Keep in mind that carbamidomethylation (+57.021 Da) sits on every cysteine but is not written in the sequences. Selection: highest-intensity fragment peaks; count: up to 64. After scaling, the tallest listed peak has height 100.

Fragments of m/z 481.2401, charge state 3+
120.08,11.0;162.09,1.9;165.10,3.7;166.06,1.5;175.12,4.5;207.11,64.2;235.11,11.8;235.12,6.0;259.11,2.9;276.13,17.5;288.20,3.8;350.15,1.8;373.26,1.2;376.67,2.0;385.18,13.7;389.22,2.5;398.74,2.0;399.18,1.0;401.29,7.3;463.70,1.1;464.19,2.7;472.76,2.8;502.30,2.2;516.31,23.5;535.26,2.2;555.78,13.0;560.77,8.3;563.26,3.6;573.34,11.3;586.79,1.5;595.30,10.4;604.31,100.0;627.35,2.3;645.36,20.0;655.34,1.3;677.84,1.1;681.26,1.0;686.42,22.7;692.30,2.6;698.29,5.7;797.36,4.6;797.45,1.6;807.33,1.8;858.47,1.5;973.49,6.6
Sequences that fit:
#1 SFPHDNVEDLIR [99%]
Modified residues: none
Chemical formula: C63H96N18O21
Calculated monoisotopic mass: 1440.6997 Da
Bonds covered: 11 of 11
Residues the ladder does not order: none
Fragment annotation:
y1	175.12
y2	288.20
y3	401.29
y4	516.31
y5	645.36
y7	858.47
y8	973.49
y9²⁺	555.78
y10²⁺	604.31
y11²⁺	677.84
b2	235.11
b6	698.29
b7	797.36
b7²⁺	399.18
b8²⁺	463.70
y5-H2O	627.35
y10-H2O²⁺	595.30
b6-NH3	681.26
a2	207.11
int(PH)	235.12
int(PHD)	350.15
int(PHDN)	464.19
int(PHDNV)	563.26
int(PHDNVE)	692.30
immonium F	120.08

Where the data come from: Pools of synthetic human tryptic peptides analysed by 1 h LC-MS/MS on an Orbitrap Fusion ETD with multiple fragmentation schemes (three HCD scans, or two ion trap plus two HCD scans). The sample: run type: standard. Fragmentation by HCD. The peptides are synthetic standards.